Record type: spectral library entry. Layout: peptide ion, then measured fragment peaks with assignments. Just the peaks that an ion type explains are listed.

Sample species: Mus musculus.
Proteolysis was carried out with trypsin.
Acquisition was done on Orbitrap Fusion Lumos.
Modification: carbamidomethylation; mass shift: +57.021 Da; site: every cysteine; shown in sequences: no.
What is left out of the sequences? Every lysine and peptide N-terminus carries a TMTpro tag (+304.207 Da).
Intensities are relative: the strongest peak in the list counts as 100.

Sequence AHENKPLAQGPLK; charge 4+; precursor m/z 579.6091
picco 829.520 int. 14 y5-NH3; picco 756.400 int. 14 b4; picco 718.483 int. 32 y4
picco 699.921 int. 8 b7(2+); picco 661.461 int. 31 y3; picco 642.357 int. 11 b3
picco 594.856 int. 39 b5(2+); picco 564.405 int. 36 y2; picco 513.315 int. 23 b2
picco 466.953 int. 14 b7(3+); picco 451.323 int. 94 y1; picco 429.257 int. 26 b6(3+)
picco 396.906 int. 100 b5(3+); picco 378.704 int. 58 b4(2+); picco 376.252 int. 39 b1
picco 348.259 int. 7 a1; picco 331.233 int. 14 y3(2+); picco 321.682 int. 33 b3(2+)
picco 305.216 int. 69 tag ion; picco 257.159 int. 22 b2(2+); picco 211.146 int. 17 int PL
picco 183.150 int. 36 int PL-CO; picco 155.083 int. 10 int GP; picco 110.072 int. 52 Imm-H
picco 102.056 int. 6 Imm-E; picco 101.072 int. 8 Imm-Q
Probability: 0.99

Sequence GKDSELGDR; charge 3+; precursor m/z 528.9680
picco 791.359 int. 5 y7; picco 676.327 int. 90 y6; picco 563.327 int. 15 b5(2+)
picco 460.250 int. 35 y4; picco 455.290 int. 9 b3(2+); picco 443.232 int. 6 y4-NH3
picco 347.169 int. 6 y3; picco 330.143 int. 6 y3-NH3; picco 305.216 int. 13 tag ion
picco 273.121 int. 6 y2-NH3; picco 175.120 int. 100 y1; picco 174.088 int. 8 y3(2+)
picco 158.093 int. 16 y1-NH3; picco 112.088 int. 14 Imm-R-NH3; picco 102.056 int. 8 Imm-E
Probability: 0.99

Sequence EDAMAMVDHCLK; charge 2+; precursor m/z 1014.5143
picco 1167.539 int. 68 b8; picco 1052.508 int. 49 b7; picco 953.455 int. 45 b6
picco 861.501 int. 85 y4; picco 822.410 int. 78 b5; picco 751.366 int. 80 b4
picco 724.440 int. 31 y3; picco 620.326 int. 37 b3; picco 564.410 int. 33 y2
picco 549.290 int. 54 b2; picco 451.322 int. 100 y1; picco 305.217 int. 74 tag ion
picco 110.072 int. 39 Imm-H
Probability: 0.99

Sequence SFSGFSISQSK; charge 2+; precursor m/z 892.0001
picco 917.473 int. 29 b6; picco 753.449 int. 54 y4; picco 683.380 int. 23 b4
picco 626.354 int. 18 b3; picco 538.353 int. 58 y2; picco 451.326 int. 85 y1
picco 392.248 int. 66 b1; picco 305.216 int. 100 tag ion; picco 120.082 int. 33 Imm-F
Probability: 0.99